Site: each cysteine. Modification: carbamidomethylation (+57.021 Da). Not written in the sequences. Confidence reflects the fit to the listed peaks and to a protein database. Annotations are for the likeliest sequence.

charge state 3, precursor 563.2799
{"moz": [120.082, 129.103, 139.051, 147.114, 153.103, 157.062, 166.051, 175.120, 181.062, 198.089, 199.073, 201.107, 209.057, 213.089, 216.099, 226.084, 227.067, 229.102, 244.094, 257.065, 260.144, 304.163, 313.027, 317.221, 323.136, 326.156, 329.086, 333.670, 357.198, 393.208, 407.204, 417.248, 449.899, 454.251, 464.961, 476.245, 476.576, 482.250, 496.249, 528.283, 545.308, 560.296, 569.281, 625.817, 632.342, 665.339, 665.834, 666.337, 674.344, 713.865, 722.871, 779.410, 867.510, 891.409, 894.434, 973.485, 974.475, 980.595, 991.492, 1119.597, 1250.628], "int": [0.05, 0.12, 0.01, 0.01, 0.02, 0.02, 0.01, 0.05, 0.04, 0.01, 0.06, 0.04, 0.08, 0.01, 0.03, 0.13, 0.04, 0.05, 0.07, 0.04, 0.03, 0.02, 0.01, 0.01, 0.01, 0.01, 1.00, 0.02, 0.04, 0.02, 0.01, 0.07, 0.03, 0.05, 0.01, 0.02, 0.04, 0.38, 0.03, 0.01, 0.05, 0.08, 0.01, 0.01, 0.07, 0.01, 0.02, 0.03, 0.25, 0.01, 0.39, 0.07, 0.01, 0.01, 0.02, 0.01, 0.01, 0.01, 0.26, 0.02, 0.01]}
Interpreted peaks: y1 (175.120), y2 (304.163), y3 (417.248), y4 (545.308), y5 (632.342), y6 (779.410), y7 (894.434), y8 (991.492), y8++ (496.249), y9 (1119.597), y9++ (560.296), y10 (1250.628), y10++ (625.817), y11++ (674.344), y11+++ (449.899), y12++ (722.871), y12+++ (482.250), b2 (244.094), y4-NH3 (528.283), y8-H2O (973.485), y11-H2O++ (665.339), y11-NH3++ (665.834), y12-H2O++ (713.865), b2-H2O (226.084), b2-NH3 (227.067), b3-H2O (323.136), b8-H2O (891.409), a2 (216.099), int PM-CO (201.107), int PD (213.089), int PM (229.102), int MK (260.144), int PPM (326.156), int PMK (357.198), int PPMK (454.251), int PMKPD (569.281), int PPMKPD (666.337), imm F (120.082)
Best hit: ENPPMKPDFSQLQ[Deamidated]R
Match confidence: confident
Mods: deamidation on Q13
Formula: C73H114N20O24S
Precursor error: +8.5 ppm
Protein match: Histone chaperone ASF1B (ASF1B, Q9NVP2)
Residues: 124-137
Taxon: Homo sapiens
Order taken from the database: E1-N2

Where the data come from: The sample is from Homo sapiens. The peptides result from digestion with trypsin. The peptide ions were fragmented by HCD.